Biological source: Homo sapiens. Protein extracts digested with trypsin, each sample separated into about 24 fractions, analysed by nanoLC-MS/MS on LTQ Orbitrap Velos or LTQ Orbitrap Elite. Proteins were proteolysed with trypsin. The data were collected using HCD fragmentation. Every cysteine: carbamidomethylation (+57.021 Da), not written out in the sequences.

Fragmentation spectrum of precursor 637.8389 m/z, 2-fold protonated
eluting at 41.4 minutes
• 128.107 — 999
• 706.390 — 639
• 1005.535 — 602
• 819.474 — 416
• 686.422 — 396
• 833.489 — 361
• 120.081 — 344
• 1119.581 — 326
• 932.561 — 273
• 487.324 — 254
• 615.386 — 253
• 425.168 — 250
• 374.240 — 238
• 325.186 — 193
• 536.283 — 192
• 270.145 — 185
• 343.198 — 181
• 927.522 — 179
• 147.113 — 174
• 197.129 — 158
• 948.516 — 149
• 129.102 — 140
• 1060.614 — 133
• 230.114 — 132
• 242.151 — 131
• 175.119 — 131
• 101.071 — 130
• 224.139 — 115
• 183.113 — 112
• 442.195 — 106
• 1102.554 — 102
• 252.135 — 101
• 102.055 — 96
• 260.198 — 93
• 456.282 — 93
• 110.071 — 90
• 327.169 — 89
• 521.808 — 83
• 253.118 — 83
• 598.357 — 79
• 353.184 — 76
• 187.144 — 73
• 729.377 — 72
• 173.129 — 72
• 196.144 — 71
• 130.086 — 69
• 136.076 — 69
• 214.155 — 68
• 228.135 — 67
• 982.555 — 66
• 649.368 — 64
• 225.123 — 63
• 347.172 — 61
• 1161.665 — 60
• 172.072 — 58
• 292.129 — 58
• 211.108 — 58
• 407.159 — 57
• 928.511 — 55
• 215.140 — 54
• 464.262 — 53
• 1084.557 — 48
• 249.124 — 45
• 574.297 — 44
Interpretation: (+42.01)-LNGDFAQLNLK
Estimated confidence: 99%
Molecular formula: C57H91N15O18 | Mass error: -2.7 ppm | Share of listed intensity explained: 57% | Bond coverage: 10 of 10 | Taxon: Homo sapiens | Precursor neutral mass: 1273.663 Da | Order taken from the database: none
Matched peaks: 147.113 (y1+); 260.198 (y2+); 374.240 (y3+); 487.324 (y4+); 615.386 (y5+); 686.422 (y6+); 833.489 (y7+); 948.516 (y8+); 1005.535 (y9+); 1119.581 (y10+); 270.145 (b2+); 327.169 (b3+); 442.195 (b4+); 129.102 (y1-H2O+); 130.086 (y1-NH3+); 598.357 (y5-NH3+); 1102.554 (y10-NH3+); 252.135 (b2-H2O+); 253.118 (b2-NH3+); 425.168 (b4-NH3+); 128.107 (a1+); 242.151 (a2+); 172.072 (int. NG); 228.135 (int. LN); 347.172 (int. FAQ); 101.071 (Imm-Q); 120.081 (Imm-F)